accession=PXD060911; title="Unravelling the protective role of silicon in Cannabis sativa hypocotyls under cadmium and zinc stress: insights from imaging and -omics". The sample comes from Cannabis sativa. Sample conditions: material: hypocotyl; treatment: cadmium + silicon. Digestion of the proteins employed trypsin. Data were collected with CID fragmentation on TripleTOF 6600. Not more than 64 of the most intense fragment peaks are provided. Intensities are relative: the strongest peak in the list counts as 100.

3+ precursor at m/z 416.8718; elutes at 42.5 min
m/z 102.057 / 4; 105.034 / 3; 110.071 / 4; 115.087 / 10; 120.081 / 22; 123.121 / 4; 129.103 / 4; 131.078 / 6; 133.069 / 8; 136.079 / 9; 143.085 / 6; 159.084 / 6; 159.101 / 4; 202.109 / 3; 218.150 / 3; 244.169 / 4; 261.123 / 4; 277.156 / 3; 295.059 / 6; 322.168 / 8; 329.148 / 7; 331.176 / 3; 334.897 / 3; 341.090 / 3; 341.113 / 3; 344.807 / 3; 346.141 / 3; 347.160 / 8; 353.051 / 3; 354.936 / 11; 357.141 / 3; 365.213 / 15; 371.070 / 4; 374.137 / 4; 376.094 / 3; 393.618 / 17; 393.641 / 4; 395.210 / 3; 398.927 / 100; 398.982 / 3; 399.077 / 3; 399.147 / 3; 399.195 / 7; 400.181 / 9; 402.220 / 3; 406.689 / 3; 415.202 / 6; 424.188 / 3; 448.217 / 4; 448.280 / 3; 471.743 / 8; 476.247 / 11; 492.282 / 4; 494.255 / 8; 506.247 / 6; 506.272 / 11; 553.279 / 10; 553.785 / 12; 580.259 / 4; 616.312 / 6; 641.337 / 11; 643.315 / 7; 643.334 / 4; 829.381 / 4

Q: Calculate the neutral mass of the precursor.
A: Neutral mass = 3 × (m/z − 1.00728) = 1247.594 Da.

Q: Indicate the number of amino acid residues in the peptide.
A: It contains 11 residues.

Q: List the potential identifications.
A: SATSFNFEFAK (fairly confident, 95%)

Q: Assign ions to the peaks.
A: 102.057 -> imm. E | 120.081 -> imm. F | 129.103 -> y1-H2O | 218.150 -> y2 | 329.148 -> b4-H2O | 347.160 -> b4 | 365.213 -> y3 | 476.247 -> y4-H2O | 494.255 -> y4 | 641.337 -> y5

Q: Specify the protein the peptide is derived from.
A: Peroxidase (G4B88_002222, A0A7J6FYU9), residues 287 to 297 (not unique: other genes encoding it, 2).

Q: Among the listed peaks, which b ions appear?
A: b4.

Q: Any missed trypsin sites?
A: The peptide contains none.

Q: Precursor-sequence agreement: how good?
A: +9.0 ppm, based on a calculated m/z of 416.8680.